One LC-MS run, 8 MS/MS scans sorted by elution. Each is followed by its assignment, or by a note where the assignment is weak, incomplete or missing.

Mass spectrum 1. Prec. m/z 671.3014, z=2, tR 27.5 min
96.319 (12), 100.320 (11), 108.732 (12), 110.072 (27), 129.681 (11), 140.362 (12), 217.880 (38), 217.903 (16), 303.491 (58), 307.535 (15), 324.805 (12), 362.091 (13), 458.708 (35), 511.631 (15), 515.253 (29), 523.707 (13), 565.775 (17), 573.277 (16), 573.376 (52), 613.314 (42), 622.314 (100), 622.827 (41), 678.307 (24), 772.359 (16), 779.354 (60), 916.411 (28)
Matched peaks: -
Matches: no reliable match

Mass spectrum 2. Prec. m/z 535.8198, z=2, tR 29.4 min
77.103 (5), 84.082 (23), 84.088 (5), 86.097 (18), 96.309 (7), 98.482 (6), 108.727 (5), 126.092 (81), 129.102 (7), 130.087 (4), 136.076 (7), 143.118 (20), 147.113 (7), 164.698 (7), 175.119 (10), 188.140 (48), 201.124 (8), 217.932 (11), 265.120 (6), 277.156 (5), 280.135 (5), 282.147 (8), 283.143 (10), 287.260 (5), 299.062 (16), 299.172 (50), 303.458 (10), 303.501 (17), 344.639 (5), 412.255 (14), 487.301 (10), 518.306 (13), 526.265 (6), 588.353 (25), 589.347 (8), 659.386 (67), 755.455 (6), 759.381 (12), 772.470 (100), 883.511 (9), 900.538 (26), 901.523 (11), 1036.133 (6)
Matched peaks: 84.082 -> imm K-NH3, 86.097 -> imm L/I, 129.102 -> y1-H2O, 130.087 -> y1-NH3, 143.118 -> a2, 147.113 -> y1, 282.147 -> b3-NH3, 299.172 -> b3, 412.255 -> b4, 659.386 -> y5, 772.470 -> y6
Matches: {"VAQLNERIK": "75%", "none of these": "25%"}

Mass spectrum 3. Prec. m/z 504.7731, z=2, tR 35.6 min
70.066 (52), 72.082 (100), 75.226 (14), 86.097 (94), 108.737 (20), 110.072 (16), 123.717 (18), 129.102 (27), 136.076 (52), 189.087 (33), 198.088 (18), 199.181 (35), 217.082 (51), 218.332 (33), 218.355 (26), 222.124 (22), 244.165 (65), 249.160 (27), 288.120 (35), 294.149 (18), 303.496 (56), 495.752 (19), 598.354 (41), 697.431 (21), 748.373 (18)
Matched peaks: -
Matches: unassigned

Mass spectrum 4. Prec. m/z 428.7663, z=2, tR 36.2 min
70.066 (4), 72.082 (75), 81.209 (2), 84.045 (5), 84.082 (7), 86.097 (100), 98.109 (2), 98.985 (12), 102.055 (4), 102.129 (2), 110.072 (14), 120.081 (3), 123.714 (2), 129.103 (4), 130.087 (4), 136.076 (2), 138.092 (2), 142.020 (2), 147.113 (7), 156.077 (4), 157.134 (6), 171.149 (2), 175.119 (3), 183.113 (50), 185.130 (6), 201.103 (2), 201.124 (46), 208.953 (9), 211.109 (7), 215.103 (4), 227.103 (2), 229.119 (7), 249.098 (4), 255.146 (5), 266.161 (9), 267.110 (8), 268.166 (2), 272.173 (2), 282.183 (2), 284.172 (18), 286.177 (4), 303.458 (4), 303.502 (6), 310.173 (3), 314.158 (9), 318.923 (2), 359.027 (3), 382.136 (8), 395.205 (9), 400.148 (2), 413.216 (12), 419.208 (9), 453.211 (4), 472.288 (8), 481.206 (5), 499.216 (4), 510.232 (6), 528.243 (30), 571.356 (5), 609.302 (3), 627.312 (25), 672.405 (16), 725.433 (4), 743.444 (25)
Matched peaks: -
Matches: none found

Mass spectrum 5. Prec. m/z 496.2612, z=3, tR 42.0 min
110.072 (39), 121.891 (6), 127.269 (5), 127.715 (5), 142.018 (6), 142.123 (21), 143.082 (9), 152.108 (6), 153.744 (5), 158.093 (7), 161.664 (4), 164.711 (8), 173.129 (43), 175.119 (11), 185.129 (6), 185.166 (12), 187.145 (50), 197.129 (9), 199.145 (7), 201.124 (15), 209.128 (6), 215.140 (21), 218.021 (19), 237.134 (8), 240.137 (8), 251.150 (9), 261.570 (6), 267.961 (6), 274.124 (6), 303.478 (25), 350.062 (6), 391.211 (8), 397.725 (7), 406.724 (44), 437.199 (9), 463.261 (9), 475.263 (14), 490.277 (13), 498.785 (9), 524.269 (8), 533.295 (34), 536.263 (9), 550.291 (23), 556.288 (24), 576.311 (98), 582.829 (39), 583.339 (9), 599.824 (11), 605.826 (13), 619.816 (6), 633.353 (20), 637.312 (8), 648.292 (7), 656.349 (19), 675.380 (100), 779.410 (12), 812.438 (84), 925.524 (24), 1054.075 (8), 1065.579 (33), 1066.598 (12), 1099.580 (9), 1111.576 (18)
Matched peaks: -
Matches: not identified

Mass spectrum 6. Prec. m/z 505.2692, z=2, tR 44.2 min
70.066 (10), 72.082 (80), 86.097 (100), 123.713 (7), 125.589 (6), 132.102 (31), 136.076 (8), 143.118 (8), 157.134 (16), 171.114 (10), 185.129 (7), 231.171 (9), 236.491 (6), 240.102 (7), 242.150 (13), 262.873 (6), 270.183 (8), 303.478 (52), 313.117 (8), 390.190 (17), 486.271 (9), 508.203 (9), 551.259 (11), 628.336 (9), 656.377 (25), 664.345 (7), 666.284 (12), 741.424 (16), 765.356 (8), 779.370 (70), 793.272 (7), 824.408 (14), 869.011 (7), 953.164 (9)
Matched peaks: -
Matches: unidentified

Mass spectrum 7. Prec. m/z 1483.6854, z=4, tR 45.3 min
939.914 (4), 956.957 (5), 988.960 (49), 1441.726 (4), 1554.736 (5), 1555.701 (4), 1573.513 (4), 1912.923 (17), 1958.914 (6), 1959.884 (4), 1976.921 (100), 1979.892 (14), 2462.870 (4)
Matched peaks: -
Matches: unassigned

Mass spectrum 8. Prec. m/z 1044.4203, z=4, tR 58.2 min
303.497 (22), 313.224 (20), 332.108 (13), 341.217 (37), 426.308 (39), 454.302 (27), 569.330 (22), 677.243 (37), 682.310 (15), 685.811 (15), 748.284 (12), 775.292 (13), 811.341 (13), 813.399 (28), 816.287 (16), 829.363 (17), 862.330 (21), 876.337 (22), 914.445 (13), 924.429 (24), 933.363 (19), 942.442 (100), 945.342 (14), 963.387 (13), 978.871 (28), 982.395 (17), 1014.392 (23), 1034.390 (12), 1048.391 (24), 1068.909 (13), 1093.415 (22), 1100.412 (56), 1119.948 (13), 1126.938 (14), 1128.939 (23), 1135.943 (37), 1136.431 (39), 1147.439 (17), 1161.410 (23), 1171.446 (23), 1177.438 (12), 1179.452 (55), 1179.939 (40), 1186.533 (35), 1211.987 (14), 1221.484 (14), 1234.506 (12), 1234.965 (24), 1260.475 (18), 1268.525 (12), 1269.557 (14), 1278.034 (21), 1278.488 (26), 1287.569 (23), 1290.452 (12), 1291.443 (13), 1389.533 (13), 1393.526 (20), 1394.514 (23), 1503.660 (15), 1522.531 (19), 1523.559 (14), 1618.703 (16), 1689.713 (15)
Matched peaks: -
Matches: unidentified

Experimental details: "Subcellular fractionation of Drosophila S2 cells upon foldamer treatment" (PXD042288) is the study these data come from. The sample was sourced from Drosophila melanogaster. The study examines how synthetic foldamers that mimic double-stranded DNA affect the chromatin-bound proteome, with a focus on interference with the origin recognition complex. Drosophila cells were grown with 10 µM foldamer or without foldamer for 48 h, then separated into subcellular fractions for proteomic comparison. Cells were separated with a subcellular protein fractionation kit with an adapted MNase step, then digested by iST with SP3. Peptides were run on nanoLC C18 with a 50-min gradient and DDA on a Q Exactive HF or Orbitrap Exploris 480. Recorded for this sample: material: cultured cells; medium: Schneider's Drosophila medium; time: 48 h. Protein cleavage by trypsin. Recorded with HCD fragmentation (instrument: Q Exactive HF).